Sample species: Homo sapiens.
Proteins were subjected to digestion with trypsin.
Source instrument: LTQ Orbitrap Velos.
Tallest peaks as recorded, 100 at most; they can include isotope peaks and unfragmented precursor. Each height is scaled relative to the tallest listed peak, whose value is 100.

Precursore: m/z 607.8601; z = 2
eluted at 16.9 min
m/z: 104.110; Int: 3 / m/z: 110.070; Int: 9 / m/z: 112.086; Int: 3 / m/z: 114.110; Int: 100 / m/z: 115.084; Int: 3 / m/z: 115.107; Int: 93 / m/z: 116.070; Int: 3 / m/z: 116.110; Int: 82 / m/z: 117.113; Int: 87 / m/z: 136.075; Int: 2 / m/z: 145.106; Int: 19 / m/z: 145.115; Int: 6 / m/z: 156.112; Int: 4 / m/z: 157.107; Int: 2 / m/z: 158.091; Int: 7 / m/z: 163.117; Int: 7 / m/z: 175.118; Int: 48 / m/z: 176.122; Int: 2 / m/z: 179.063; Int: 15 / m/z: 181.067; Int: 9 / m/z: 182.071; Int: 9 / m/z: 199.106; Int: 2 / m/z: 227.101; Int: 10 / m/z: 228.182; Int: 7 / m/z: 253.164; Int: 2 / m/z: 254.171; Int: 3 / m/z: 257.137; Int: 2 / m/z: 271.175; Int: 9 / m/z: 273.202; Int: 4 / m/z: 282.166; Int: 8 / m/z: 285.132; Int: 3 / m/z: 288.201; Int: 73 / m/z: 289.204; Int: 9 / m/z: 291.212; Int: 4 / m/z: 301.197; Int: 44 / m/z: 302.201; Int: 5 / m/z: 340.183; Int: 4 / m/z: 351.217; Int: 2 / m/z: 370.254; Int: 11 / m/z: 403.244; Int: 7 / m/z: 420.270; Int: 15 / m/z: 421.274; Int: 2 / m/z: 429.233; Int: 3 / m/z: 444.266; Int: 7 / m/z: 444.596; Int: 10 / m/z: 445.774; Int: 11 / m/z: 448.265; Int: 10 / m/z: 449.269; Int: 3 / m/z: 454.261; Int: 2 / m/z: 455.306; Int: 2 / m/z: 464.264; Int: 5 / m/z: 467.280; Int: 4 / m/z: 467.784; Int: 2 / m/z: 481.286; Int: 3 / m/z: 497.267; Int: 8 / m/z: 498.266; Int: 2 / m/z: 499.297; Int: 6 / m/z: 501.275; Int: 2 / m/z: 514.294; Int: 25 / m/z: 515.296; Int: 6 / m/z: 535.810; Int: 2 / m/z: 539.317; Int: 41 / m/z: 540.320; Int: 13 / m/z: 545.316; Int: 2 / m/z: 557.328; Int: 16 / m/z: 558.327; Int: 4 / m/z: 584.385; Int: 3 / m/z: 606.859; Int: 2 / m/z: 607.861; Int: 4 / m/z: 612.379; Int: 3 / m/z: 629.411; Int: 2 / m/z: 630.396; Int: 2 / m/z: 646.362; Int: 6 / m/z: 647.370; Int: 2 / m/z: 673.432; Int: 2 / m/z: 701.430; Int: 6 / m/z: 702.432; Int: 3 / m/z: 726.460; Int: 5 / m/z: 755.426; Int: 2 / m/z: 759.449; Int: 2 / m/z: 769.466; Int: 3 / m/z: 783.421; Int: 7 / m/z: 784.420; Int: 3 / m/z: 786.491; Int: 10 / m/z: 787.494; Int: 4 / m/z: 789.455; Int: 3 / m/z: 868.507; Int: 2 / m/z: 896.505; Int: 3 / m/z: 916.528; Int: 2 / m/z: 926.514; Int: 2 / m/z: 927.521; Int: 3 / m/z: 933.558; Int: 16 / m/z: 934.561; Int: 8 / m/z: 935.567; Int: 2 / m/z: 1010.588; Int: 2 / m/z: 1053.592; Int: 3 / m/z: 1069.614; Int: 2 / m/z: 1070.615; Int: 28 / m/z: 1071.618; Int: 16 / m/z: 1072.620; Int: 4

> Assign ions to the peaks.
H immonium 110.070, R-NH3 immonium 112.086, tag reporter 114.110, tag reporter 115.107, tag reporter 116.110, tag reporter 117.113, y1-H2O 157.107, y1-NH3 158.091, y1 175.118, y1 13C 176.122, a1 254.171, y2-NH3 271.175, b1 282.166, y2 288.201, y2 13C 289.204, internal-PEI 340.183, b2 429.233, b5++ 464.264, y6++ 467.280, y6++ 13C 467.784, internal-K[+144.1021]PE-H2O 481.286, y4-NH3 497.267, y4-NH3 13C 498.266, internal-K[+144.1021]PE 499.297, y4 514.294, y4 13C 515.296, p++ 607.861, internal-K[+144.1021]PEI 612.379, internal-FK[+144.1021]PE 646.362, internal-FK[+144.1021]PE 13C 647.370, a3 673.432, b3 701.430, b3 13C 702.432, y5-NH3 769.466, y5 786.491, y5 13C 787.494, y6-NH3 916.528, b5 927.521, y6 933.558, y6 13C 934.561, y6 13C2 935.567

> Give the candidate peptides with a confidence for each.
{"[+144.1021]-HFK[+144.1021]PEIR": "90%"}